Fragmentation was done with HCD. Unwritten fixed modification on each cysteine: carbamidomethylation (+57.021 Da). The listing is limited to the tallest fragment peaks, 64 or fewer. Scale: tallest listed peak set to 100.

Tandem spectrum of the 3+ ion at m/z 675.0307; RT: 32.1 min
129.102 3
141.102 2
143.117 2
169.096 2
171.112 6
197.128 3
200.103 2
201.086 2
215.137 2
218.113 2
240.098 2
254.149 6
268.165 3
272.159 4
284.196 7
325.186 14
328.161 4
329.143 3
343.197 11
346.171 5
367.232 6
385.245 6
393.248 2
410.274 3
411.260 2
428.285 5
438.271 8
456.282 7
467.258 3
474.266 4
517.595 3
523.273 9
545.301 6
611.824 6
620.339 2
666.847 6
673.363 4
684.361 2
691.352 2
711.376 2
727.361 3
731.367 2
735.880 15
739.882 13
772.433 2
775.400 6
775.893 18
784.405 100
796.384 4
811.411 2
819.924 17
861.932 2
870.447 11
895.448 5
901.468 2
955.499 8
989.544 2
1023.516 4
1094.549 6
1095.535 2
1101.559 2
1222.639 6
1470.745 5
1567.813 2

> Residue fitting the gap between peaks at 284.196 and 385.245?
The difference is 101.049, which corresponds to threonine (T), residue mass 101.048.

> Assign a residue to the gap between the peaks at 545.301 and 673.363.
Gap 128.062: glutamine (Q), residue mass 128.059.

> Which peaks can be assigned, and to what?
| m/z | ion |
|---|---|
| 218.113 | y2+ |
| 346.171 | y3+ |
| 474.266 | y4+ |
| 545.301 | y5+ |
| 673.363 | y6+ |
| 772.433 | y7+ |
| 901.468 | y8+ |
| 1101.559 | y10+ |
| 1470.745 | y14+ |
| 735.880 | y14++ |
| 1567.813 | y15+ |
| 784.405 | y15++ |
| 819.924 | y16++ |
| 870.447 | y17++ |
| 955.499 | y19++ |
| 171.112 | b2+ |
| 284.196 | b3+ |
| 385.245 | b4+ |
| 456.282 | b5+ |
| 200.103 | y2-H2O+ |
| 201.086 | y2-NH3+ |
| 328.161 | y3-H2O+ |
| 329.143 | y3-NH3+ |
| 727.361 | y14-NH3++ |
| 775.893 | y15-NH3++ |
| 811.411 | y16-NH3++ |
| 861.932 | y17-NH3++ |
| 367.232 | b4-H2O+ |
| 438.271 | b5-H2O+ |
| 143.117 | a2+ |
| 428.285 | a5+ |
| 141.102 | int. AP-CO |
| 169.096 | int. AP |
| 197.128 | int. LT-H2O |
| 215.137 | int. LT |
| 254.149 | int. GLT-H2O |
| 272.159 | int. GLT |
| 343.197 | int. GLTA |
| 467.258 | int. PPGSK |

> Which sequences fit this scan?
LGLTAPPGSKEAEVQAKQQA
How sure: 99%
Competing matches: -